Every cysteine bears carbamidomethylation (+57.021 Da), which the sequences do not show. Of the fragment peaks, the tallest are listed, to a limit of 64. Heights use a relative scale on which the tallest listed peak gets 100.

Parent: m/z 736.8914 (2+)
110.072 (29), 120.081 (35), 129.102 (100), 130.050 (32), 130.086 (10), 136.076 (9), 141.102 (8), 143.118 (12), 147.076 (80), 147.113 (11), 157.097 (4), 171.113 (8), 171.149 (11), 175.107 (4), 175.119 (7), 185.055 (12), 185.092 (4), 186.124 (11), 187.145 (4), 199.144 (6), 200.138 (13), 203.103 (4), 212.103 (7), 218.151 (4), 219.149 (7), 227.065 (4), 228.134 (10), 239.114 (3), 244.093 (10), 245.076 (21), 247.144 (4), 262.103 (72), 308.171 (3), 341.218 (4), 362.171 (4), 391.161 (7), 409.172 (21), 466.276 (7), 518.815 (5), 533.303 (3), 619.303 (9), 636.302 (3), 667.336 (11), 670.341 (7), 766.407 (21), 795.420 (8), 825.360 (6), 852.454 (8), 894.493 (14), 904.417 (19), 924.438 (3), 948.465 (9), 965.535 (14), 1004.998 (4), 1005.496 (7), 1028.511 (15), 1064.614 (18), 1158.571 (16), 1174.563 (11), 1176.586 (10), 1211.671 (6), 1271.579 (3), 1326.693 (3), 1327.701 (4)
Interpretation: VAKPPGGASSIVFDQ [99%]
Molecular formula: C66H105N17O21
Calculated mass: 1471.7671 Da
Precursor mass error: +0.8 ppm
Matched intensity: 48%
Bond coverage: 7 of 14
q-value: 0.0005
Organism: Nematostella vectensis
Precursor neutral mass: 1471.768 Da
Residues the ladder does not order: V1-A2, P4-S10
Explained peaks:
y1	147.076
y2	262.103
y3	409.172
y12	1174.563
b2	171.113
b10	852.454
b11	965.535
b12	1064.614
b13	1211.671
b14	1326.693
y1-NH3	130.050
y2-H2O	244.093
y2-NH3	245.076
y3-H2O	391.161
b6-NH3	533.303
a2	143.118
internal AK	200.138
internal PGG	212.103
internal VF-CO	219.149
internal VF	247.144
internal VFD	362.171
F immonium	120.081
b14 isotope	1327.701

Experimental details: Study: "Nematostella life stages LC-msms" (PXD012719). Species sampled: Nematostella vectensis. Proteolysis: trypsin. Which instrument and fragmentation? Q Exactive and HCD.